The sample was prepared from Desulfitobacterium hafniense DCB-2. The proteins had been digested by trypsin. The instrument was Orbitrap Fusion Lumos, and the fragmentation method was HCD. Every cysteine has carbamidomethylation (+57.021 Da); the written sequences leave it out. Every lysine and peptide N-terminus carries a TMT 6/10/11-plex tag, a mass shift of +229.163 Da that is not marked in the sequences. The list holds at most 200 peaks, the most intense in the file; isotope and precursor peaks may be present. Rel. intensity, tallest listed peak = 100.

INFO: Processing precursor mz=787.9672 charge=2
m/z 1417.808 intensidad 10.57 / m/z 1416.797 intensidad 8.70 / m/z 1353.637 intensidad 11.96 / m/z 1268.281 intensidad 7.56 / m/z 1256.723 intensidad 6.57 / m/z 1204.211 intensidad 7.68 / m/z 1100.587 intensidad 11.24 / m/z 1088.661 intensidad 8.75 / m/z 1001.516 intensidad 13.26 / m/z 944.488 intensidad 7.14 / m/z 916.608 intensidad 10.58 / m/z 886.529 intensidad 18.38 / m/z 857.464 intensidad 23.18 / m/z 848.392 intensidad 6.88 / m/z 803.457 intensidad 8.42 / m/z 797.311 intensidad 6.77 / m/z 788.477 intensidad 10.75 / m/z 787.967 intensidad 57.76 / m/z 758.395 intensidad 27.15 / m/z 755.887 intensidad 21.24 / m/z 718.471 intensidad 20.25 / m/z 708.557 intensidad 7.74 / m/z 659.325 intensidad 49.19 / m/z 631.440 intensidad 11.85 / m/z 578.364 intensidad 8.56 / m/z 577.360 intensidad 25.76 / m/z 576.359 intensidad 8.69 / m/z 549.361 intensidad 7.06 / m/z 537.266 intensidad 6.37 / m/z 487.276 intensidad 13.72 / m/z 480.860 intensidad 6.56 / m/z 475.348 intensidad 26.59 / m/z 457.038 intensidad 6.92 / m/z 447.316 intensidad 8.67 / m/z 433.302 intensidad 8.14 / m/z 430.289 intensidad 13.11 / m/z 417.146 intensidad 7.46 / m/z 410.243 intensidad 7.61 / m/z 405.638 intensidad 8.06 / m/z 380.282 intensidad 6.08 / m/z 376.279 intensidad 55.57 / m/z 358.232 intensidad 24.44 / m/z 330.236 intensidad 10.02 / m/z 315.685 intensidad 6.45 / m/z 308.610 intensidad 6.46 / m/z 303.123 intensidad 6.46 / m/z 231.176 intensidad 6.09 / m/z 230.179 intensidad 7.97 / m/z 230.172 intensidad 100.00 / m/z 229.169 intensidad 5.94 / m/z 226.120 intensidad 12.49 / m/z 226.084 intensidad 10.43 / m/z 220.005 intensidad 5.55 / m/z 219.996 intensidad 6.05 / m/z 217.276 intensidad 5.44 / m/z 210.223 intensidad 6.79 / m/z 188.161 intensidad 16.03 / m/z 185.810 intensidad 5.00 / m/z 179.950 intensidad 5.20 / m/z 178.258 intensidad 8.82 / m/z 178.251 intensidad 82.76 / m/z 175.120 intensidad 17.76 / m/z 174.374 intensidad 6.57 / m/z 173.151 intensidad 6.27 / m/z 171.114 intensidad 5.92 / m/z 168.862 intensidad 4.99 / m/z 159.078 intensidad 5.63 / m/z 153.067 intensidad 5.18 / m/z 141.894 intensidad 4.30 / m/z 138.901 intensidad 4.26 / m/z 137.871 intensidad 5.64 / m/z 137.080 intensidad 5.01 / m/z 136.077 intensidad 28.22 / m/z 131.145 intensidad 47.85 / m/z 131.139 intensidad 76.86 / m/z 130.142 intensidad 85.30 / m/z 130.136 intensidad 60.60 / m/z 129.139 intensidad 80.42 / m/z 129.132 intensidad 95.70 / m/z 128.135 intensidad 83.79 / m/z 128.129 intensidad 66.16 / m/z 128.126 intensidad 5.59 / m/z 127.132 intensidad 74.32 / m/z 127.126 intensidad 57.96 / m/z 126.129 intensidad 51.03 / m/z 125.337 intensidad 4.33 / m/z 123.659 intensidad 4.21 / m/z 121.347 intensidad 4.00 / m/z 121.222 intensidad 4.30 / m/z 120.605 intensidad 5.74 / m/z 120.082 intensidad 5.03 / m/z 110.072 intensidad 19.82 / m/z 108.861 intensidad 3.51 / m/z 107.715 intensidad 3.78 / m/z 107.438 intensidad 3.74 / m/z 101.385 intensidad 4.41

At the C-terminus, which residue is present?
Residue: lysine (K).

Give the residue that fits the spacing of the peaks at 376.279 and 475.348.
The difference is 99.069, which corresponds to valine (V), residue mass 99.068.

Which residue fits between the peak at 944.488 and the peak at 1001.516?
The gap amounts to 57.028; the matching residue is glycine (G) at residue mass 57.021.

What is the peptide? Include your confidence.
QEGDVVSGVVK
Probability: 0.99

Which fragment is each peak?
reporter ion = 126.129, reporter ion = 127.126, reporter ion = 127.132, reporter ion = 128.126, reporter ion = 128.129, reporter ion = 128.135, reporter ion = 129.132, reporter ion = 129.139, reporter ion = 130.136, reporter ion = 130.142, reporter ion = 131.139, reporter ion = 131.145, cleaved tag = 230.172, cleaved tag+i = 231.176, a1 = 330.236, b1 = 358.232, y1 = 376.279, y2 = 475.348, b2 = 487.276, y4 = 631.440, b4 = 659.325, y5 = 718.471, b5 = 758.395, precursor^2 = 787.967, b6 = 857.464, y7 = 916.608, b7 = 944.488, b8 = 1001.516, y9 = 1088.661, b9 = 1100.587

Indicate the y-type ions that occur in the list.
y1, y2, y4, y5, y7 and y9.

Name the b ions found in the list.
b1, b2, b4, b5, b6, b7, b8 and b9.

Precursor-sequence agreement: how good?
We calculate m/z 787.9613, so the error is +7.4 ppm.

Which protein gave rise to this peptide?
4-hydroxy-3-methylbut-2-enyl diphosphate reductase (ispH, B8G2Q3), residues 469 to 479.